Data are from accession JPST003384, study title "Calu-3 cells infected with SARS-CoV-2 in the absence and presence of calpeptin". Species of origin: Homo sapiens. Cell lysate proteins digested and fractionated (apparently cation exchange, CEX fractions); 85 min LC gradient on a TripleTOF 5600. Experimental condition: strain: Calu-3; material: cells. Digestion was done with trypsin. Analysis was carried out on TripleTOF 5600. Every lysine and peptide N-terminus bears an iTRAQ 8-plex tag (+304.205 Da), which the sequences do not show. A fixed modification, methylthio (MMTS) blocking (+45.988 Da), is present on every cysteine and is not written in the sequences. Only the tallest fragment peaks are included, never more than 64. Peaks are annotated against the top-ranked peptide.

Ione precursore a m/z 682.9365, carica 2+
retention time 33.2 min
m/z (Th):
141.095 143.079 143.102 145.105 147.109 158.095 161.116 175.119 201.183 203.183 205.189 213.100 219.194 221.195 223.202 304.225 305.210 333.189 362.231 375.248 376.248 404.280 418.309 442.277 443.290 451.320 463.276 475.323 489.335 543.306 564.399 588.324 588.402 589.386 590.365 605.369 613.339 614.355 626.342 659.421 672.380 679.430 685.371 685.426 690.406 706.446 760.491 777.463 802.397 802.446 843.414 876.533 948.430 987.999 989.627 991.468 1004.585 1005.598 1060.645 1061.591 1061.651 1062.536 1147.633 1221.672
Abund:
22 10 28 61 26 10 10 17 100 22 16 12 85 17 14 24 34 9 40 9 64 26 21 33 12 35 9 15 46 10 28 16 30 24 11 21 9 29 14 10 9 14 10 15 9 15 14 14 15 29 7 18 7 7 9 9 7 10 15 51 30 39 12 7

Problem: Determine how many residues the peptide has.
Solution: Residues: 8.

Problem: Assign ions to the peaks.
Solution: y_1 at 451.320, y_4 at 706.446, y_5 at 777.463, y_6 at 876.533, y_7 at 989.627, b_1 at 376.248, b_2 at 489.335, b_3 at 588.402, b_5 at 760.491

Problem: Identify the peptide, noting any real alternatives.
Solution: ALVATPGK
Match confidence: 0.99
Other candidates: none

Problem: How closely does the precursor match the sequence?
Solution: Since the calculated m/z is 682.9397, the error works out to -4.7 ppm.